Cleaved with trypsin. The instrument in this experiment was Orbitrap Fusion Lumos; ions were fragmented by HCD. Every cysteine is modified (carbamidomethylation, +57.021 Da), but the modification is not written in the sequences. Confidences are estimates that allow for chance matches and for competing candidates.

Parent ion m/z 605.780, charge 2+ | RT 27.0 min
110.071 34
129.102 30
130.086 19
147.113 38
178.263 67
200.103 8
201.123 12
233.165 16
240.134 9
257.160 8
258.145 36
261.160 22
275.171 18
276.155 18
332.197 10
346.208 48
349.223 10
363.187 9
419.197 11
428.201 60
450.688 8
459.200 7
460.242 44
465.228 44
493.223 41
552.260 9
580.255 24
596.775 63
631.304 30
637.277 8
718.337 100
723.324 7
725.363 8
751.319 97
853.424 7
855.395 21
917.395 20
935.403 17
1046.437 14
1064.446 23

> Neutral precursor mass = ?
Evaluating 2 × (m/z − 1.00728) gives 1209.545 Da.

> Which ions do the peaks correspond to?
147.113 y1 +K, 276.155 y2 +E, 363.187 y3 +S, 460.242 y4 +P, 631.304 y6 +GN, 718.337 y7 +S, 855.395 y8 +H, 428.201 y8^2+, 493.223 b4, 580.255 b5 +S, 637.277 b6 +G, 751.319 b7 +N, 935.403 b9 +PS, 1064.446 b10 +E, 129.102 y1-18, 130.086 y1-17, 258.145 y2-18, 419.197 y8-18^2+, 917.395 b9-18, 459.200 b9-18^2+, 1046.437 b10-18, 465.228 a4, 552.260 a5, 723.324 a7, 596.775 p-18^2+, 110.071 immonium H

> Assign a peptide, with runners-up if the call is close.
[Gln->pyro-Glu]-QLMHSGNPSEK [high]

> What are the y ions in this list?
y1, y2, y3, y4, y6, y7 and y8.

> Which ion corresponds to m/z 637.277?
mz=637.277; ion=b6; description=the first 6 residues (QLMHSG), charge 1+

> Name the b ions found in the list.
b4, b5, b6, b7, b9 and b10.

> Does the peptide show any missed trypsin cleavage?
No missed cleavages.